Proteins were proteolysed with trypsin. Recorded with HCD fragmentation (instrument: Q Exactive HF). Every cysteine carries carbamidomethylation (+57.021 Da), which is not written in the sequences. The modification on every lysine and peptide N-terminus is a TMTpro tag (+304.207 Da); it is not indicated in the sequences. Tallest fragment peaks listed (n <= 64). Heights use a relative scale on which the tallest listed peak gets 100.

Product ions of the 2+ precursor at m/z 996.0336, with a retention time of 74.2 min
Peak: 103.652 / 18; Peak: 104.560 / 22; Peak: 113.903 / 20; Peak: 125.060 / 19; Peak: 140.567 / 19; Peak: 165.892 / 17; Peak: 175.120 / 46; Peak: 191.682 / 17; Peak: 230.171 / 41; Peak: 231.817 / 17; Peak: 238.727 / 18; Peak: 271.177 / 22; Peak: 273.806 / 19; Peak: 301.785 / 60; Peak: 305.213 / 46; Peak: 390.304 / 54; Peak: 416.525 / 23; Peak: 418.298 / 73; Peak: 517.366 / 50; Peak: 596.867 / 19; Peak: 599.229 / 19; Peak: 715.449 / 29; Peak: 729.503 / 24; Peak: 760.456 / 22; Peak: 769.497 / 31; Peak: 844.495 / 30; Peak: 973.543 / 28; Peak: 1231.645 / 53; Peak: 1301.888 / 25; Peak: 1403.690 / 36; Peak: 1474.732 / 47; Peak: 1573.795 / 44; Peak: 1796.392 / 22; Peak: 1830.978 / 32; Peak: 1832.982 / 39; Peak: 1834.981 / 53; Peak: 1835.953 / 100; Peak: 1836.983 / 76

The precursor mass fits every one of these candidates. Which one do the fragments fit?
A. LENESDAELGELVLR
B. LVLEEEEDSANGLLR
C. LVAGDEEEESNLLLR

(C)

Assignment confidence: 0.99
Ions assigned:
- y1, 175.120
- y2-17, 271.177
- a1, 390.304
- b1, 418.298
- b2, 517.366
- y6, 715.449
- b5, 760.456
- y7, 844.495
- y8, 973.543
- y10, 1231.645
- y12, 1403.690
- y13, 1474.732
- y14, 1573.795